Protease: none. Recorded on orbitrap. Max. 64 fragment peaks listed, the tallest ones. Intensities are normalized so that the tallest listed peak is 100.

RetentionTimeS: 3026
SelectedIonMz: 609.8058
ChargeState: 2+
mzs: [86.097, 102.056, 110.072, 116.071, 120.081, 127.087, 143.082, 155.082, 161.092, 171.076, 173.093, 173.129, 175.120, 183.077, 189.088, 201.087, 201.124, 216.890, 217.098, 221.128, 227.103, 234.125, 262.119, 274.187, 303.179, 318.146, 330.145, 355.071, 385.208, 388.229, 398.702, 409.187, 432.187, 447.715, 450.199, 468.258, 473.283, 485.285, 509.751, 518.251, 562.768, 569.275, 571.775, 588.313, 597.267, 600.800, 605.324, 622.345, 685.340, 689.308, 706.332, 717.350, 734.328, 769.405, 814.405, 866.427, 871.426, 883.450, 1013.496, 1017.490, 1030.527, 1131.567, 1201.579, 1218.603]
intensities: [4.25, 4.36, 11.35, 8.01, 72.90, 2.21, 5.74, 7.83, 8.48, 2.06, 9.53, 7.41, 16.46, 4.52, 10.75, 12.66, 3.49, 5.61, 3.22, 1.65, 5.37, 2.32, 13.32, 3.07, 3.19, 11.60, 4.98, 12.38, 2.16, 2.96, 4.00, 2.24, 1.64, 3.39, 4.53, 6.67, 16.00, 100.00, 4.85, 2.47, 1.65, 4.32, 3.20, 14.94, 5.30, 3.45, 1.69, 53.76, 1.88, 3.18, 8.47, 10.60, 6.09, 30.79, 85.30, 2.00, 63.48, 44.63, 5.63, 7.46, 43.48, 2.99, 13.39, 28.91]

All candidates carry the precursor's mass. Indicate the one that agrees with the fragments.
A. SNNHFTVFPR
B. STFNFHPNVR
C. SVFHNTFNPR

Answer: B

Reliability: confident
Fragment annotation: 175.120 [y1+ +R]; 274.187 [y2+ +V]; 388.229 [y3+ +N]; 485.285 [y4+ +P]; 622.345 [y5+ +H]; 769.405 [y6+ +F]; 385.208 [y6++]; 883.450 [y7+ +N]; 1030.527 [y8+ +F]; 1131.567 [y9+ +T]; 189.088 [b2+ +ST]; 450.199 [b4+ +FN]; 597.267 [b5+ +F]; 734.328 [b6+ +H]; 468.258 [y4-NH3+]; 605.324 [y5-NH3+]; 866.427 [y7-NH3+]; 1013.496 [y8-NH3+]; 171.076 [b2-H2O+]; 318.146 [b3-H2O+]; 432.187 [b4-H2O+]; 161.092 [a2+]; 569.275 [a5+]; 706.332 [a6+]; 600.800 [precursor-H2O++]; 1218.603 [precursor+]; 234.125 [internal FN-CO]; 262.119 [internal FN]; 409.187 [internal FNF]; 110.072 [immonium H]; 120.081 [immonium F]